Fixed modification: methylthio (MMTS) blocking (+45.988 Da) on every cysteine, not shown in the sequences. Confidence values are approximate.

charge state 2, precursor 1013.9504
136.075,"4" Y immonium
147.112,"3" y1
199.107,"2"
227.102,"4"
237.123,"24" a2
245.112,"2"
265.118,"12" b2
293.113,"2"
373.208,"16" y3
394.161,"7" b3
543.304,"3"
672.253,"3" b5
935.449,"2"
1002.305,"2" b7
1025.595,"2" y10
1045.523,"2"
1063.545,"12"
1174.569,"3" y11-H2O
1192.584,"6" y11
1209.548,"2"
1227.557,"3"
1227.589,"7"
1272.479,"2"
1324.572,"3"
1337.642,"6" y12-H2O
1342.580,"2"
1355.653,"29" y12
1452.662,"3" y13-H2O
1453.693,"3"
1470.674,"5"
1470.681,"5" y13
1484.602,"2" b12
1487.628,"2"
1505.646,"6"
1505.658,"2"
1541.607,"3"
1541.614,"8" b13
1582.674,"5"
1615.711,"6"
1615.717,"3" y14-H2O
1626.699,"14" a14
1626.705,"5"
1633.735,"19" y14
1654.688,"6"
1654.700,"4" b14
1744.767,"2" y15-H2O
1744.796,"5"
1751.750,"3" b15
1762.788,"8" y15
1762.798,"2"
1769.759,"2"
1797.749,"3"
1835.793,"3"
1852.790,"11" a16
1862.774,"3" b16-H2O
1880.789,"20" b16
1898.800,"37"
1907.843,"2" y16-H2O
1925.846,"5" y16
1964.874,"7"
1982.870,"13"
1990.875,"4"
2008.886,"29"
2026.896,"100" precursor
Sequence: TYEYDYEGQLLAGLPEK, carrying a calcium ion in place of two protons (+37.947 Da) at an undetermined site
Assignment confidence: fairly confident
Runners-up: -

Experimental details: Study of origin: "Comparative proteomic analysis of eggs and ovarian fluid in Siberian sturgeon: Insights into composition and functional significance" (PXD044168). Origin (species): Acipenser baerii. Digestion of the proteins employed trypsin. Spectra were acquired on Orbitrap Exploris 480.